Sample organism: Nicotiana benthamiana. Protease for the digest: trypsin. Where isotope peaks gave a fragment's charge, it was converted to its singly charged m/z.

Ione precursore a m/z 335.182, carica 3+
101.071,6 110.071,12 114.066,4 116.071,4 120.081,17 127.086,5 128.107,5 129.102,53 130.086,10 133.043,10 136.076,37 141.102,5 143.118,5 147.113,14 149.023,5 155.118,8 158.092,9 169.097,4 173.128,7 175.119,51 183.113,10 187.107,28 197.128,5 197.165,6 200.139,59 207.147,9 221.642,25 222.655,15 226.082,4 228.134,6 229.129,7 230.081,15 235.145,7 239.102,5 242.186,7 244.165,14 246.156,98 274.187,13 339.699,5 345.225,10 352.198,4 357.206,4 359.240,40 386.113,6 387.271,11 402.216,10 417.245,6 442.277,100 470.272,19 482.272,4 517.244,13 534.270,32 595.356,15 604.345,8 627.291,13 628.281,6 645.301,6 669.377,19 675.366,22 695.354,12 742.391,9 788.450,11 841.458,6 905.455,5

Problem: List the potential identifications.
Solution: KLC(cam)DQLAR (high, 90%)

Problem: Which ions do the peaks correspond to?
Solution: y1 at 175.119, y2 at 246.156, y3 at 359.240, b2 at 242.186, b3 at 402.216, b4 at 517.244, b5 at 645.301, y1-NH3 at 158.092, y2-NH3 at 229.129, y4-NH3 at 470.272, b5-H2O at 627.291, b5-NH3 at 628.281, immonium Q at 101.071, immonium C(cam) at 133.043

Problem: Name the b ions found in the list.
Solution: b2, b3, b4 and b5.